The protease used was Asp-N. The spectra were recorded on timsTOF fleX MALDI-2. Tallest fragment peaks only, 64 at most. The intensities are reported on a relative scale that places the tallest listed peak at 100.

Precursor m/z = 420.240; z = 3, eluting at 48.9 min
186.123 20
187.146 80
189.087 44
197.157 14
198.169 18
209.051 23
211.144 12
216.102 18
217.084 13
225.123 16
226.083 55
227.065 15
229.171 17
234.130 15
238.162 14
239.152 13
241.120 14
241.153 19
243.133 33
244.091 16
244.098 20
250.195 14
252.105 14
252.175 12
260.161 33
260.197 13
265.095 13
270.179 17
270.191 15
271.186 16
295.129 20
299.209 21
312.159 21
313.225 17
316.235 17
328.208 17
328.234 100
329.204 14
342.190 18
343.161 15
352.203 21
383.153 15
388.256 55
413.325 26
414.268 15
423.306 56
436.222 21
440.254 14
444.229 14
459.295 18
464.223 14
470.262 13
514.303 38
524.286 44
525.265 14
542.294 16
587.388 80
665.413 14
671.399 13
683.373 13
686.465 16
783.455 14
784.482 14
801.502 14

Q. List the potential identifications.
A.
  DTIENVKAKIQ (confidence 99%)

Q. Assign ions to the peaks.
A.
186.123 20 none
187.146 80 none
189.087 44 a2
197.157 14 none
198.169 18 none
209.051 23 none
211.144 12 none
216.102 18 none
217.084 13 b2
225.123 16 none
226.083 55 none
227.065 15 none
229.171 17 none
234.130 15 none
238.162 14 none
239.152 13 none
241.120 14 none
241.153 19 none
243.133 33 y2-NH3
244.091 16 none
244.098 20 none
250.195 14 none
252.105 14 none
252.175 12 none
260.161 33 y2
260.197 13 none
265.095 13 none
270.179 17 none
270.191 15 none
271.186 16 none
295.129 20 none
299.209 21 int. VKA
312.159 21 b3-H2O
313.225 17 int. AKI
316.235 17 none
328.208 17 none
328.234 100 int. KAK
329.204 14 none
342.190 18 none
343.161 15 int. ENV
352.203 21 none
383.153 15 none
388.256 55 y3
413.325 26 none
414.268 15 none
423.306 56 none
436.222 21 none
440.254 14 none
444.229 14 none
459.295 18 y4
464.223 14 none
470.262 13 none
514.303 38 none
524.286 44 none
525.265 14 none
542.294 16 none
587.388 80 y5
665.413 14 none
671.399 13 none
683.373 13 none
686.465 16 y6
783.455 14 none
784.482 14 none
801.502 14 none

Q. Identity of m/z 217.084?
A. m/z: 217.084 | Ion: b2 | Description: the first 2 residues (DT), charge 1+

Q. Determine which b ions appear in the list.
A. b2.

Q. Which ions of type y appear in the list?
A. y2, y3, y4, y5 and y6.